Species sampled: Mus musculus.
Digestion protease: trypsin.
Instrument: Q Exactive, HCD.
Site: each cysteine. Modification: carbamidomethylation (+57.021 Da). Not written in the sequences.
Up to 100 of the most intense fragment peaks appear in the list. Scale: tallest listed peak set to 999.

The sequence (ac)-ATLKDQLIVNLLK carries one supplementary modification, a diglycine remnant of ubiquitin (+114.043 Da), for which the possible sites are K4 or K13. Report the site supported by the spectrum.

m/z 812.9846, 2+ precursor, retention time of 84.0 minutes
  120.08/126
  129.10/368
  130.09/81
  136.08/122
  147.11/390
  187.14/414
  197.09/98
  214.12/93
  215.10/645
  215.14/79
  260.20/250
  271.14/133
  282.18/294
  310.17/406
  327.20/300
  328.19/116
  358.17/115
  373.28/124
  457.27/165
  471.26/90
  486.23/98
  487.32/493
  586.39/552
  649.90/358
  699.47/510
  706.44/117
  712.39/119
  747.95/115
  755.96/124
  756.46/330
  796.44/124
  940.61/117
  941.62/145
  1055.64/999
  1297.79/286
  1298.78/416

Site: K4. Peptide: (ac)-ATLK(gg)DQLIVNLLK. Placement on K4 fits y5 at 586.39, y6 at 699.47 and y9 at 1055.64; placement on K13 does not.

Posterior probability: 0.99
Interpreted peaks: 129.10 = y1-H2O; 130.09 = y1-NH3; 147.11 = y1; 187.14 = internal-TL-CO; 197.09 = b2-H2O; 214.12 = internal-VN; 215.10 = b2; 215.14 = internal-TL; 260.20 = y2; 310.17 = b3-H2O; 327.20 = internal-IVN; 328.19 = b3; 358.17 = internal-K(gg)D; 373.28 = y3; 457.27 = internal-TLK(gg); 471.26 = internal-LK(gg)D; 486.23 = internal-K(gg)DQ; 487.32 = y4; 586.39 = y5; 699.47 = y6; 747.95 = y12-NH3++; 756.46 = y12++; 940.61 = y8; 1055.64 = y9; 1297.79 = y10; 1298.78 = y10 M+1